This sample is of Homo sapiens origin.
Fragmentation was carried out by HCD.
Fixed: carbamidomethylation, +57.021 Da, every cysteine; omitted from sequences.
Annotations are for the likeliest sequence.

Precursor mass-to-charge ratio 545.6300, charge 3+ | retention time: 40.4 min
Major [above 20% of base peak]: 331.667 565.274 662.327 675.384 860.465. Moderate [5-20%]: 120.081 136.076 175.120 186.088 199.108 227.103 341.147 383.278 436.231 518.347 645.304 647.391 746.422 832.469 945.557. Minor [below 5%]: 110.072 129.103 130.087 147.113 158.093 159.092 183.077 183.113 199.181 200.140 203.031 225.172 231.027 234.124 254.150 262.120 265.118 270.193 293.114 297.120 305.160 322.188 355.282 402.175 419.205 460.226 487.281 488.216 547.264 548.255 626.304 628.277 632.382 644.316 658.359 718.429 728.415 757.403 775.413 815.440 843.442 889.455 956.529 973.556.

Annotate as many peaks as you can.
y1 = 175.120 | y2 = 322.188 | y3 = 436.231 | y4 = 565.274 | y5 = 662.327 | y5++ = 331.667 | y6 = 775.413 | y7 = 889.455 | b2 = 270.193 | b3 = 383.278 | b5 = 675.384 | b6 = 746.422 | b7 = 860.465 | b8 = 973.556 | b8++ = 487.281 | y1-NH3 = 158.093 | y2-NH3 = 305.160 | y3-NH3 = 419.205 | y4-H2O = 547.264 | y5-H2O = 644.316 | y5-NH3 = 645.304 | y6-H2O = 757.403 | b5-NH3 = 658.359 | b6-H2O = 728.415 | b7-NH3 = 843.442 | b8-NH3 = 956.529 | a3 = 355.282 | a5 = 647.391 | a6 = 718.429 | a7 = 832.469 | a8 = 945.557 | internal AN = 186.088 | internal PE-CO = 199.108 | internal PE = 227.103 | internal NF-CO = 234.124 | internal NF = 262.120 | internal YE-CO = 265.118 | internal YE = 293.114 | internal PEN = 341.147 | internal PENF = 488.216 | imm(F) = 120.081 | imm(Y) = 136.076

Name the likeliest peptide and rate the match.
RLLYEANLPENFR
Confidence in the match: 99%